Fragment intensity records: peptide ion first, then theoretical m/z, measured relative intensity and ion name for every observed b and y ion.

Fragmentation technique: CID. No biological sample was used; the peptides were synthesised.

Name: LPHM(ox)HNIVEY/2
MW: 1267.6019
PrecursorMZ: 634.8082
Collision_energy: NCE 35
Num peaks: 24
182.081 1 y1
211.144 1 b2
311.124 7 y2
348.203 1 b3
373.674 3 b6(2+)
387.693 1 y6(2+)
410.192 5 y3
430.216 10 b7(2+)
461.210 1 y7(2+)
479.750 14 b8(2+)
495.238 1 b4
523.276 1 y4
529.740 42 y8(2+)
544.271 100 b9(2+)
578.266 4 y9(2+)
637.319 1 y5
746.340 3 b6
774.378 1 y6
859.424 15 b7
921.413 1 y7
958.493 27 b8
1058.472 1 y8
1087.535 1 b9
1155.525 1 y9

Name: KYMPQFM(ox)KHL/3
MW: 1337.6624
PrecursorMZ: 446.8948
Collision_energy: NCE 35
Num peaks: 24
132.102 2 y1
199.132 1 y3(2+)
212.107 1 b3(2+)
269.161 4 y2
272.649 1 y4(2+)
292.166 1 b2
324.662 2 b5(2+)
346.183 6 y5(2+)
397.256 13 y3
398.197 3 b6(2+)
423.206 9 b3
458.739 30 y7(2+)
520.259 5 b4
524.259 26 y8(2+)
544.291 5 y4
604.291 17 b9(2+)
605.791 100 y9(2+)
648.317 3 b5
691.360 9 y5
795.386 1 b6
819.418 1 y6
916.471 3 y7
942.421 1 b7
1070.516 1 b8

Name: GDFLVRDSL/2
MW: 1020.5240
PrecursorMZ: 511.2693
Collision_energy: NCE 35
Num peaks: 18
173.056 3 b2
219.134 4 y2
295.169 1 y5(2+)
320.124 32 b3
334.161 4 y3
344.692 1 b6(2+)
402.206 1 b7(2+)
425.245 44 y7(2+)
433.208 42 b4
445.722 35 b8(2+)
490.262 75 y4
532.277 34 b5
589.330 100 y5
688.378 18 b6
702.414 38 y6
803.405 9 b7
849.483 9 y7
890.437 27 b8

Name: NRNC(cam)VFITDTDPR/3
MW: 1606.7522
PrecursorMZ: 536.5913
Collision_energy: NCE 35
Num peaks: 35
175.119 6 y1
193.101 1 b3(2+)
194.103 1 y3(2+)
271.151 1 b2
272.172 85 y2
273.116 13 b4(2+)
302.140 1 y5(2+)
322.650 18 b5(2+)
352.664 23 y6(2+)
385.194 2 b3
387.199 17 y3
396.185 38 b6(2+)
409.206 14 y7(2+)
452.727 67 b7(2+)
482.740 23 y8(2+)
488.246 29 y4
503.250 67 b8(2+)
532.275 1 y9(2+)
545.225 8 b4
560.764 28 b9(2+)
603.273 38 y5
611.288 29 b10(2+)
612.290 6 y10(2+)
644.293 24 b5
668.801 100 b11(2+)
669.311 100 y11(2+)
704.321 70 y6
717.328 13 b12(2+)
747.362 1 y12(2+)
791.362 25 b6
817.405 20 y7
904.446 20 b7
964.473 14 y8
1005.493 1 b8
1120.520 1 b9

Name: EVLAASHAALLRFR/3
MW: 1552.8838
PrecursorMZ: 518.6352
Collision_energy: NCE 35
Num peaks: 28
175.119 1 y1
229.118 13 b2
296.190 3 y4(2+)
322.187 1 y2
342.202 4 b3
352.732 1 y5(2+)
354.687 1 b7(2+)
388.250 2 y6(2+)
390.206 1 b8(2+)
413.239 3 b4
423.769 2 y7(2+)
478.288 1 y3
482.267 2 b10(2+)
484.277 3 b5
535.815 38 y9(2+)
571.309 67 b6
571.333 67 y10(2+)
591.373 2 y4
606.852 71 y11(2+)
616.859 1 b12(2+)
663.394 100 y12(2+)
690.393 2 b13(2+)
704.457 1 y5
708.367 1 b7
712.928 2 y13(2+)
775.494 1 y6
846.531 1 y7
850.442 1 b9

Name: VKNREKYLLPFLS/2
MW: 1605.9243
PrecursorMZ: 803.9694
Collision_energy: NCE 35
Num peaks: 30
228.171 1 b2
342.214 1 b3
366.202 1 y3
378.230 1 b6(2+)
459.761 1 b7(2+)
463.255 20 y4
498.315 1 b4
516.303 1 b8(2+)
555.316 1 y9(2+)
572.846 6 b9(2+)
576.339 8 y5
621.372 6 b10(2+)
627.357 2 b5
633.366 1 y10(2+)
689.423 1 y6
690.388 2 y11(2+)
694.906 29 b11(2+)
751.448 100 b12(2+)
754.435 2 y12(2+)
755.452 7 b6
852.487 1 y7
918.516 5 b7
980.582 1 y8
1031.600 16 b8
1109.624 1 y9
1144.684 82 b9
1241.736 1 b10
1265.725 1 y10
1379.768 1 y11
1388.805 1 b11